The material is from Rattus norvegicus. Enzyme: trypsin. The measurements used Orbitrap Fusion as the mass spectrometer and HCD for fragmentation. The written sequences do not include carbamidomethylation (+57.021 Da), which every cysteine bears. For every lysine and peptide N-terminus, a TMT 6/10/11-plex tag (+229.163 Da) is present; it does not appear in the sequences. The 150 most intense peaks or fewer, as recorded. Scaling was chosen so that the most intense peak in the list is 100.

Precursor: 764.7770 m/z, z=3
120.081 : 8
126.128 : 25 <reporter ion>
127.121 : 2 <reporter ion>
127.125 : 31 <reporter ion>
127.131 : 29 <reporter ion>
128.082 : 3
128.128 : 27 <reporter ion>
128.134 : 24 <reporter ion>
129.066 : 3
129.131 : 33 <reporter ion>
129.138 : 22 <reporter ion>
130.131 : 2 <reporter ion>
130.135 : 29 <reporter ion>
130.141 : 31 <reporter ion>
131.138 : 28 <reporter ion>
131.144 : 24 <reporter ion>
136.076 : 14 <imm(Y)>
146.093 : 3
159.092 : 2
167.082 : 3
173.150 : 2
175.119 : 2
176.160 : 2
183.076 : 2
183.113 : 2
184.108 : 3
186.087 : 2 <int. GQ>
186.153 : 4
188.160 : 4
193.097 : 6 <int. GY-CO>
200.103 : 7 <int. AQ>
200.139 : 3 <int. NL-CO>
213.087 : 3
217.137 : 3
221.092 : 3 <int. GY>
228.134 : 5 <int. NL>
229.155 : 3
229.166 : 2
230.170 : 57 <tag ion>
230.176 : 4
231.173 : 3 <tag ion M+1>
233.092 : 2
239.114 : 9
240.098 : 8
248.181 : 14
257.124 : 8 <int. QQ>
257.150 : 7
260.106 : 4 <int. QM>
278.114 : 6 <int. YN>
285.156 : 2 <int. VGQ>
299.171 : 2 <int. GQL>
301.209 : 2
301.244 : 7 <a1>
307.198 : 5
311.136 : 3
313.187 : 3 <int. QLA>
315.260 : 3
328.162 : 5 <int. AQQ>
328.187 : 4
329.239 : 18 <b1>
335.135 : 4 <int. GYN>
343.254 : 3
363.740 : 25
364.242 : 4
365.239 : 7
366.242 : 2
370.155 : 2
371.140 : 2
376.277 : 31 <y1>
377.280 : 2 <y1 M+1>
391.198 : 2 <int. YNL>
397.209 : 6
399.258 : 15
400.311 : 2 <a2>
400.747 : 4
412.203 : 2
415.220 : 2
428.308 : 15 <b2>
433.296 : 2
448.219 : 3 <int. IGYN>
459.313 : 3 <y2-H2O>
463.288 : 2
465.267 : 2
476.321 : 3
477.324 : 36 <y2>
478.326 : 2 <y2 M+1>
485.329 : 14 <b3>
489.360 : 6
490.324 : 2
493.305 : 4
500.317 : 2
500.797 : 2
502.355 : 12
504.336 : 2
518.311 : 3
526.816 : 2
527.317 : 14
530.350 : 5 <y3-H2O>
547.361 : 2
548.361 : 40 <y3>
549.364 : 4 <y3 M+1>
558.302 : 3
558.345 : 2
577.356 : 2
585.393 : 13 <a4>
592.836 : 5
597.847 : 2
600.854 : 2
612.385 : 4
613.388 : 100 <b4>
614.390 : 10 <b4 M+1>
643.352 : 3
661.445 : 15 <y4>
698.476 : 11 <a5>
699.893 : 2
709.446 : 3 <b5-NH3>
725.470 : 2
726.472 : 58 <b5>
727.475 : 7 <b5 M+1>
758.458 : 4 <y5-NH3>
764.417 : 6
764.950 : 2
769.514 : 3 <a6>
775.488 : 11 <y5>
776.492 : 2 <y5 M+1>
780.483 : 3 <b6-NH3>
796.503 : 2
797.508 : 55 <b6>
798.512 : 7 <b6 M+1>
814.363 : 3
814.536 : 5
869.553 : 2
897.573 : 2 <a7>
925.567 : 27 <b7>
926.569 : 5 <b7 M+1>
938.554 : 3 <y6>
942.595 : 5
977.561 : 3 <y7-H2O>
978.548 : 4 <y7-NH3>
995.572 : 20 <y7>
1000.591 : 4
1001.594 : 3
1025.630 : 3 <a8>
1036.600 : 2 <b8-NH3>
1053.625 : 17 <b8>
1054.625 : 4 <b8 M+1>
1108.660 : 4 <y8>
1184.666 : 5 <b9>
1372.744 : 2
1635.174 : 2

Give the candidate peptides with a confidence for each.
VVGQLAQQMIGYNLATK (99%)